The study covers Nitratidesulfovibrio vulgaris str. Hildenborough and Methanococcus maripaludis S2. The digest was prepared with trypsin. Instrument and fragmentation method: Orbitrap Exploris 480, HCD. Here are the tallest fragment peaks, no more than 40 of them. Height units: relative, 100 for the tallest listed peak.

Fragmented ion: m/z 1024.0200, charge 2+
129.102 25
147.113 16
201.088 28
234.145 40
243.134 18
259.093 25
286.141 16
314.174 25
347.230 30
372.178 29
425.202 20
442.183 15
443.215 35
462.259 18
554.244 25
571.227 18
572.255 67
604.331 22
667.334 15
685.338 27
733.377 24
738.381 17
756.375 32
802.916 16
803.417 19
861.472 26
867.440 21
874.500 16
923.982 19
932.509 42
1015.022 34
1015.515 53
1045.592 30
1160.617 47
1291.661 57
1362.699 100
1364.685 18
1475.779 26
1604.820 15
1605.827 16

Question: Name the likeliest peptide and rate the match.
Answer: EALEEIAMDIAKEAADLSK
How sure: high
Other candidates: nothing close

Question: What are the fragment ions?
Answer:
m/z 129.10: y1-H2O
m/z 147.11: y1
m/z 201.09: b2
m/z 234.15: y2
m/z 243.13: int(LE)
m/z 259.09: int(EE)
m/z 314.17: b3
m/z 347.23: y3
m/z 372.18: int(LEE)
m/z 425.20: b4-H2O
m/z 443.22: b4
m/z 462.26: y4
m/z 554.24: b5-H2O
m/z 572.26: b5
m/z 604.33: y6
m/z 667.33: b6-H2O
m/z 685.34: b6
m/z 733.38: y7
m/z 756.38: b7
m/z 802.92: y15^2
m/z 803.42: y15^2+i
m/z 861.47: y8
m/z 867.44: y16^2
m/z 923.98: y17^2
m/z 932.51: y9
m/z 1015.02: precursor-H2O^2
m/z 1015.52: precursor-NH3^2
m/z 1045.59: y10
m/z 1160.62: y11
m/z 1291.66: y12
m/z 1362.70: y13
m/z 1475.78: y14
m/z 1604.82: y15
m/z 1605.83: y15+i